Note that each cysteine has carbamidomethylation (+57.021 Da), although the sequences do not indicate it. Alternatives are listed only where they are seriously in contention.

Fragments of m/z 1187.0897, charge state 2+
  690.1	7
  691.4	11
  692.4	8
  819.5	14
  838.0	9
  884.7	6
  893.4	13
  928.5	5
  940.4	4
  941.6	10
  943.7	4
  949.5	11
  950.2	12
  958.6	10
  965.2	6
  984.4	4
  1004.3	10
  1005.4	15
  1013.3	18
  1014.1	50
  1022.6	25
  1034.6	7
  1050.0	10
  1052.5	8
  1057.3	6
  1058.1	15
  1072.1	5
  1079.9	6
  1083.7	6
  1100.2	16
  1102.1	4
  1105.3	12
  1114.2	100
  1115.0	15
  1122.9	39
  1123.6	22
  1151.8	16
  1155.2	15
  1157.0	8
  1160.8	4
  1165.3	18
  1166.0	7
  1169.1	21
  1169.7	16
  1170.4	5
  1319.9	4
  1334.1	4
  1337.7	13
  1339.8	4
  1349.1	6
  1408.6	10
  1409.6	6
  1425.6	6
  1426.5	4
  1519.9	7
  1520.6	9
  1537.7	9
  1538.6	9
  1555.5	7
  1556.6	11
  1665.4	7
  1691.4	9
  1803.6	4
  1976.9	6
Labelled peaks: 691.4 b6-17, 819.5 y6 or b7-17, 949.5 y15-18^2, 958.6 y15^2, 1022.6 y16^2, 1079.9 y17^2, 1114.2 b18^2, 1337.7 y10, 1408.6 y11, 1409.6 y11+i, 1425.6 b12, 1426.5 b12+i, 1519.9 y12-18, 1520.6 y12-17, 1537.7 y12, 1538.6 y12+i, 1976.9 b16
First choice: TIDQIHKEAEMEEHREHIK (99%)
Modifications: none
Formula: C100H161N31O34S
Calculated monoisotopic mass: 2372.1543 Da
Mass error: +4.4 ppm
Intensity explained: 33%
Cleavages seen: 9 of 18
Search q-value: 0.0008
Organism: Homo sapiens

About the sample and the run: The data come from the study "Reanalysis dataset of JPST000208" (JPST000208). Organism of origin: Homo sapiens. Protease used: trypsin. The instrument was LTQ Orbitrap Velos. Low-resolution MS/MS; allow 0.5 m/z on fragment masses.